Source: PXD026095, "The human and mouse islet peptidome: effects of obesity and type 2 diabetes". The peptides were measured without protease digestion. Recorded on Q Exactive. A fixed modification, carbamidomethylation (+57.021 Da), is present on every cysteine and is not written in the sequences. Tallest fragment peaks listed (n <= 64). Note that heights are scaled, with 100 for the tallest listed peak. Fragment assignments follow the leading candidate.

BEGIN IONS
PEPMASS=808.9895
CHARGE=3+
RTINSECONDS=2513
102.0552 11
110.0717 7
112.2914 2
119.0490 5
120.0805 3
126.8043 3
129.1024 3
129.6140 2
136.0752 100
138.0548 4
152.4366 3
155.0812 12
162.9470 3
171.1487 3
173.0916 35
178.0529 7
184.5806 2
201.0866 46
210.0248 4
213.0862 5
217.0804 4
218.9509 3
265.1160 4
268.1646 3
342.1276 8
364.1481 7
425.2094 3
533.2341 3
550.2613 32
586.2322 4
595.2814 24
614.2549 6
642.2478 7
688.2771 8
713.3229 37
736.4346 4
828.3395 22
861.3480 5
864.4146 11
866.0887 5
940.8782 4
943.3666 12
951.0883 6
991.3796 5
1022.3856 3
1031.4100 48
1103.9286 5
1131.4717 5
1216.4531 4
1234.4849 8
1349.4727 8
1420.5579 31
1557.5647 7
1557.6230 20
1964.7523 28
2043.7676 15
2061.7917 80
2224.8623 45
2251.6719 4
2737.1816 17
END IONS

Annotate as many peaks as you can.
y4 550.2613, y5 +Y 713.3229, y6 +D 828.3395, y7 +D 943.3666, y9 +YQ 1234.4849, y11 +GE 1420.5579, y12 +H 1557.6230, y15 +DEY 1964.7523, y16 +P 2061.7917, y16^2 1031.4100, y17 +Y 2224.8623, b2 +AE 201.0866, b3 +Y 364.1481, y4-NH3 533.2341, y16-H2O 2043.7676, y16-H2O^2 1022.3856, y17-H2O^2 1103.9286, a2 173.0916, internal-PD 213.0862, internal-PDE 342.1276, internal-PDEYH 642.2478, immonium E 102.0552, immonium H 110.0717, immonium Y 136.0752

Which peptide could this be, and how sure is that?
AEYPDEYHGEYQDDYPRDY
Assignment confidence: 0.99

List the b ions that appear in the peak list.
b2 and b3.

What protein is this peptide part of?
Calponin-3 (CNN3, Q15417, Homo sapiens), residues 302 to 320.

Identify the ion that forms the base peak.
m/z 136.0752 is due to immonium Y, that is, the immonium ion of tyrosine.

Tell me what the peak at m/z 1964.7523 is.
What appears at m/z 1964.7523 is y15, namely the last 15 residues (DEYHGEYQDDYPRDY), charge 1+.